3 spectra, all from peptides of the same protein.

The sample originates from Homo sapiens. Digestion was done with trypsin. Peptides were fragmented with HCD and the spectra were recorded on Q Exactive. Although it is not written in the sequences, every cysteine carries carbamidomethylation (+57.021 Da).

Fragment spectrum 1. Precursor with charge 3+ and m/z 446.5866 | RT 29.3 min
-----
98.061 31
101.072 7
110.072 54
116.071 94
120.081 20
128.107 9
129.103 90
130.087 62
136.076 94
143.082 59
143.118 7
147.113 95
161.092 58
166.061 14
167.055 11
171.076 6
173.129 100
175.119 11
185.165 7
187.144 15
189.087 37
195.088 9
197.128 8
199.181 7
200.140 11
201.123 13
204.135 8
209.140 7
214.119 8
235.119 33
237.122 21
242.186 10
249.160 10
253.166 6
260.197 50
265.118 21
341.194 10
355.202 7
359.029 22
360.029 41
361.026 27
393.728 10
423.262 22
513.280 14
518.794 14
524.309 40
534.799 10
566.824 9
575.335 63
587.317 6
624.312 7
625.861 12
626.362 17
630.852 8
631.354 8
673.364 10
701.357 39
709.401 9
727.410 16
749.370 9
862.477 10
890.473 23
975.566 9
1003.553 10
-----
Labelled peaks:
m/z 147.11: y1 +K
m/z 260.20: y2 +L
m/z 423.26: y3 +Y
m/z 524.31: y4 +T
m/z 518.79: y8^2+
m/z 575.34: y9^2+ +I
m/z 625.86: y10^2+ +T
m/z 189.09: b2 +ST
m/z 587.32: b5 +IRE
m/z 701.36: b6 +N
m/z 129.10: y1-H2O
m/z 130.09: y1-NH3
m/z 242.19: y2-H2O
m/z 862.48: y7-H2O
m/z 566.82: y9-NH3^2+
m/z 171.08: b2-H2O
m/z 161.09: a2
m/z 673.36: a6
m/z 513.28: int. IREN
m/z 136.08: Y immonium
m/z 626.36: y10^2+ M+1
Top candidate: STIRENITYLK
P(correct): 99%
Not ruled out: none in contention

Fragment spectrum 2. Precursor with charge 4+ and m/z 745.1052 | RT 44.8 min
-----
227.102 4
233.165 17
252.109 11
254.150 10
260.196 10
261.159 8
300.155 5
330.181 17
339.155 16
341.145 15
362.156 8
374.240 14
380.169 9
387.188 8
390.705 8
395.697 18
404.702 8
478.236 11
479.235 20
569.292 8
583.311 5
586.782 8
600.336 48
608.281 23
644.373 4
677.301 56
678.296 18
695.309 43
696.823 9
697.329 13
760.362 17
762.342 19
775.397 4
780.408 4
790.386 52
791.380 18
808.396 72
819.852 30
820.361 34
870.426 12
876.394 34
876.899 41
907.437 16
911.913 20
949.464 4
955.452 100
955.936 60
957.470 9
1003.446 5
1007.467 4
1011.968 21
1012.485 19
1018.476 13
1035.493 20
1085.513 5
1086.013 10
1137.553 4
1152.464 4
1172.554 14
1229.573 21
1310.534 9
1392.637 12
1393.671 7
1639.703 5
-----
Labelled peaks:
m/z 260.20: y2 +LK
m/z 374.24: y3 +N
m/z 600.34: y5 +PE
m/z 760.36: y6 +C
m/z 907.44: y7 +F
m/z 1035.49: y8 +Q
m/z 1172.55: y9 +H
m/z 586.78: y9^2+
m/z 1229.57: y10 +G
m/z 1392.64: y11 +Y
m/z 696.82: y11^2+
m/z 762.34: y12^2+ +M
m/z 819.85: y13^2+ +D
m/z 876.39: y14^2+ +I
m/z 911.91: y15^2+ +A
m/z 1011.97: y17^2+ +LS
m/z 1085.51: y18^2+ +F
m/z 252.11: b2 +HN
m/z 380.17: b3 +Q
m/z 479.24: b4 +V
m/z 608.28: b5 +E
m/z 695.31: b6 +S
m/z 808.40: b7 +I
m/z 404.70: b7^2+
m/z 955.45: b8 +F
m/z 478.24: b8^2+
m/z 583.31: y5-NH3
m/z 1018.48: y8-NH3
m/z 1003.45: y17-NH3^2+
m/z 362.16: b3-H2O
m/z 677.30: b6-H2O
m/z 678.30: b6-NH3
m/z 339.16: b6-H2O^2+
m/z 790.39: b7-H2O
m/z 791.38: b7-NH3
m/z 395.70: b7-H2O^2+
m/z 1137.55: b10-H2O
m/z 569.29: b10-H2O^2+
m/z 227.10: int. PE
m/z 233.17: int. IF-CO
m/z 261.16: int. IF
m/z 300.16: int. AID
m/z 341.15: int. PEN
m/z 387.19: int. SAID
m/z 697.33: y11^2+ M+1
m/z 820.36: y13^2+ M+1
m/z 876.90: y14^2+ M+1
m/z 1086.01: y18^2+ M+1
Top candidate: HNQVESIFLSAIDMYGHQFCPENLK
P(correct): 99%
Not ruled out: none in contention

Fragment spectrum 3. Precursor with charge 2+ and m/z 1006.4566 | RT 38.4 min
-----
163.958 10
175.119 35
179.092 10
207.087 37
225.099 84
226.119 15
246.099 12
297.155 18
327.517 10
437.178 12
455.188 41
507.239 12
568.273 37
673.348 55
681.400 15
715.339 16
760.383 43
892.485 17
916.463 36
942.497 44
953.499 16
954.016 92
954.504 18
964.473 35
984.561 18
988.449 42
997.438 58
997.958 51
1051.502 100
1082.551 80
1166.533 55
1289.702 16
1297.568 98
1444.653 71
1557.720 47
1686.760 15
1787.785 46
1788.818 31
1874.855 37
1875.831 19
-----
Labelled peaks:
m/z 175.12: y1 +R
m/z 673.35: y5
m/z 760.38: y6 +S
m/z 964.47: y8 +GF
m/z 1051.50: y9 +S
m/z 1166.53: y10 +D
m/z 1297.57: y11 +M
m/z 1444.65: y12 +F
m/z 1557.72: y13 +L
m/z 1686.76: y14 +E
m/z 1787.79: y15 +T
m/z 1874.86: y16 +S
m/z 225.10: b2 +HS
m/z 455.19: b4 +TE
m/z 568.27: b5 +L
m/z 715.34: b6 +F
m/z 207.09: b2-H2O
m/z 437.18: b4-H2O
m/z 997.44: precursor-H2O^2+
m/z 997.96: precursor-NH3^2+
Top candidate: HSTELFMDSGFSPLCQR
P(correct): 99%
Not ruled out: none in contention

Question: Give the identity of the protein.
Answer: Acetyl-CoA carboxylase 2 (ACACB, O00763).